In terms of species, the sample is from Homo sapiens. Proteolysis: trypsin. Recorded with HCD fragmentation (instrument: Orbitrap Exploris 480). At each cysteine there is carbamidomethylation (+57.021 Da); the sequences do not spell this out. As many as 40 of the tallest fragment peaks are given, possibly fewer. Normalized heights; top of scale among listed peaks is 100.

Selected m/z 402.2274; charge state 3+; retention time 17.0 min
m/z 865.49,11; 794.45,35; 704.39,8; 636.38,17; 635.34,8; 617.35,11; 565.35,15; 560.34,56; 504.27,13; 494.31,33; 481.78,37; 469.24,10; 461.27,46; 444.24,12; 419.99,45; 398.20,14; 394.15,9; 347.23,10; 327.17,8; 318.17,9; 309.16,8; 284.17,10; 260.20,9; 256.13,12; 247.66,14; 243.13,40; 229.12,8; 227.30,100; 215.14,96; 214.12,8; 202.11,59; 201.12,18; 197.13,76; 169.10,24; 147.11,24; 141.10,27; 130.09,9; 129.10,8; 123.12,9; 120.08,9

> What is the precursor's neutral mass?
From (m/z − 1.00728) × 3 we get 1203.660 Da.

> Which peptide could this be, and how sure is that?
- LEPASAAAPLHK [confident]

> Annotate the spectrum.
129.10 is y1-H2O+ | 130.09 is y1-NH3+ | 147.11 is y1+ | 214.12 is int(AAA) | 215.14 is a2+ | 243.13 is b2+ | 247.66 is y4++ | 256.13 is int(PAS) | 284.17 is y2+ | 327.17 is int(PASA) | 398.20 is int(PASAA) | 469.24 is int(PASAAA) | 481.78 is y10++ | 494.31 is y4+ | 565.35 is y5+ | 636.38 is y6+ | 794.45 is y8+ | 865.49 is y9+

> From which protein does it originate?
Tensin-1 (TNS1, Q9HBL0), residues 844 to 855.

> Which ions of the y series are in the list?
y1, y2, y4, y5, y6, y8, y9 and y10.